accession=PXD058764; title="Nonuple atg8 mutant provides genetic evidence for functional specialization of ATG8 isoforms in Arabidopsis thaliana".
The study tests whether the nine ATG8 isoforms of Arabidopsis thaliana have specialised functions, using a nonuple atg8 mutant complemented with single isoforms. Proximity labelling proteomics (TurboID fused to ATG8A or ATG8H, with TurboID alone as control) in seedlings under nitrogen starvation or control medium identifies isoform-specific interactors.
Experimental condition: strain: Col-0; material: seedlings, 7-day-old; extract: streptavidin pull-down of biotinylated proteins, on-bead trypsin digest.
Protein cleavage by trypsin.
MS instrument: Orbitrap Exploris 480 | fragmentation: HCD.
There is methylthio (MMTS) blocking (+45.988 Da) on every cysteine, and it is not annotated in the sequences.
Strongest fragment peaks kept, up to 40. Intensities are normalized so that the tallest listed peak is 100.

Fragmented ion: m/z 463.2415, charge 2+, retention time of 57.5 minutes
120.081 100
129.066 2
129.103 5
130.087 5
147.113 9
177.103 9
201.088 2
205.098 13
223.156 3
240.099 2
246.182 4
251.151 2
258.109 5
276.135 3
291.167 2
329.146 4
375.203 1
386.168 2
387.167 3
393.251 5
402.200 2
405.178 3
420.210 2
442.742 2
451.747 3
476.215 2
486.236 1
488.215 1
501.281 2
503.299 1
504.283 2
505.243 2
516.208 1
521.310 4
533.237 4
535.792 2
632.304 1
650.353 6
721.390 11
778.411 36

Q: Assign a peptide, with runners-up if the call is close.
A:
1) FGAEQFVK (prob. 99%)

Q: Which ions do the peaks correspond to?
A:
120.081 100 F immonium
129.066 2 int GA
129.103 5 y1-H2O
130.087 5 y1-NH3
147.113 9 y1
177.103 9 a2
201.088 2 int AE
205.098 13 b2
223.156 3 n/a
240.099 2 int EQ-H2O
246.182 4 y2
251.151 2 n/a
258.109 5 int EQ
276.135 3 b3
291.167 2 n/a
329.146 4 int AEQ
375.203 1 int QFV
386.168 2 int GAEQ
387.167 3 b4-H2O
393.251 5 y3
402.200 2 n/a
405.178 3 b4
420.210 2 n/a
442.742 2 n/a
451.747 3 n/a
476.215 2 int AEQF
486.236 1 n/a
488.215 1 n/a
501.281 2 n/a
503.299 1 y4-H2O
504.283 2 y4-NH3
505.243 2 a5
516.208 1 b5-NH3
521.310 4 y4
533.237 4 b5
535.792 2 n/a
632.304 1 n/a
650.353 6 y5
721.390 11 y6
778.411 36 y7

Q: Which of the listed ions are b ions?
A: b2, b3, b4 and b5.

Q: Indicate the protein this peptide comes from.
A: DUF676 domain-containing protein (Q9LU56), residues 52 to 59 (not unique: other genes encoding it, 2).

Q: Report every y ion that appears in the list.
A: y1, y2, y3, y4, y5, y6 and y7.

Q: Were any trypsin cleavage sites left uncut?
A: No missed cleavages.